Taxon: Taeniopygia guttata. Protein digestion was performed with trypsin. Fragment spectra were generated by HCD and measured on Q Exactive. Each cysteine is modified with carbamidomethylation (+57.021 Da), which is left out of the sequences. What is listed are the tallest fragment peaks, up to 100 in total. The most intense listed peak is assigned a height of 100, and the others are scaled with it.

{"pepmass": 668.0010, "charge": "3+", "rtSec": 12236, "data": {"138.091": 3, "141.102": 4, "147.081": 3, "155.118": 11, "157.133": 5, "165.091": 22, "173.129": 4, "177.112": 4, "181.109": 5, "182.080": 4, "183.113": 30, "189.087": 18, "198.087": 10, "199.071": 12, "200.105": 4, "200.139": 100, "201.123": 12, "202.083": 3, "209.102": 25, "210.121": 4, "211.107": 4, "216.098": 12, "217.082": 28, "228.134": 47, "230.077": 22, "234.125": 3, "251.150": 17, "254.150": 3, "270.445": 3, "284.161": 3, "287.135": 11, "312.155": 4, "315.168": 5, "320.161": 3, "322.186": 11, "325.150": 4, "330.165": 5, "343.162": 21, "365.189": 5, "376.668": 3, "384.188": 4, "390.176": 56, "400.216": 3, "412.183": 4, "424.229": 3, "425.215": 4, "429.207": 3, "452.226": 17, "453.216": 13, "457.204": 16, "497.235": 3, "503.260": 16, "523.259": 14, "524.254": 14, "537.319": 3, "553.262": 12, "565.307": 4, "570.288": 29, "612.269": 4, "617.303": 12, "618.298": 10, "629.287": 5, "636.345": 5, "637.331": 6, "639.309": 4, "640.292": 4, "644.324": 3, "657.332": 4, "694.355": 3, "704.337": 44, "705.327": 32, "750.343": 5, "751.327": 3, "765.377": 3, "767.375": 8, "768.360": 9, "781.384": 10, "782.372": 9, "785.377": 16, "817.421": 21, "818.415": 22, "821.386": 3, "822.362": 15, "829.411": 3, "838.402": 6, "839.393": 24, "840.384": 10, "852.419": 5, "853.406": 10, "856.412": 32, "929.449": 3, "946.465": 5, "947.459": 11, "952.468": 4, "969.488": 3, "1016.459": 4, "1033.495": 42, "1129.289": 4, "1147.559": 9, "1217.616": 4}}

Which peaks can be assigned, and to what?
182.080 [y1 +Y]; 390.176 [y3 +HA]; 503.260 [y4 +L]; 617.303 [y5 +N]; 704.337 [y6 +S]; 817.421 [y7 +L]; 946.465 [y8 +E]; 1033.495 [y9 +S]; 1217.616 [y11 +AL]; 228.134 [b2 +NL]; 343.162 [b3 +D]; 457.204 [b4 +N]; 570.288 [b5 +L]; 785.377 [b7 +SQ]; 856.412 [b8 +A]; 969.488 [b9 +L]; 1016.459 [y9-NH3]; 210.121 [b2-H2O]; 211.107 [b2-NH3]; 325.150 [b3-H2O]; 553.262 [b5-NH3]; 639.309 [b6-H2O]; 640.292 [b6-NH3]; 767.375 [b7-H2O]; 768.360 [b7-NH3]; 838.402 [b8-H2O]; 839.393 [b8-NH3]; 952.468 [b9-NH3]; 200.139 [a2]; 315.168 [a3]; 429.207 [a4]; 173.129 [int(LS-CO)]; 181.109 [int(HA-CO)]; 183.113 [int(LS-H2O)]; 189.087 [int(SE-CO)]; 198.087 [int(SQ-H2O)]; 199.071 [int(SE-H2O)]; 201.123 [int(LS)]; 202.083 [int(SN)]; 209.102 [int(HA)]; 216.098 [int(SQ)]; 217.082 [int(SE)]; 230.077 [int(DN)]; 251.150 [int(LH)]; 287.135 [int(SQA)]; 312.155 [int(LSE-H2O)]; 322.186 [int(LHA)]; 330.165 [int(LSE)]; 400.216 [int(LSQA)]; 452.226 [int(SNLH)]

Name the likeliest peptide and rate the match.
NLDNLSQALSELSNLHAY
Match confidence: very strong
Could also be: n/a

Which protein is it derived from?
Hemoglobin alpha, subunit D (HBAD, A0A674HCY7), residues 72 to 89.

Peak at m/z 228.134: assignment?
At m/z 228.134: b2, corresponding to the first 2 residues (NL), charge 1+.

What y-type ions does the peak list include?
y1, y3, y4, y5, y6, y7, y8, y9 and y11.

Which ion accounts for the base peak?
m/z 200.139 is assigned as a2, that is, the first 2 residues (NL), charge 1+, minus CO.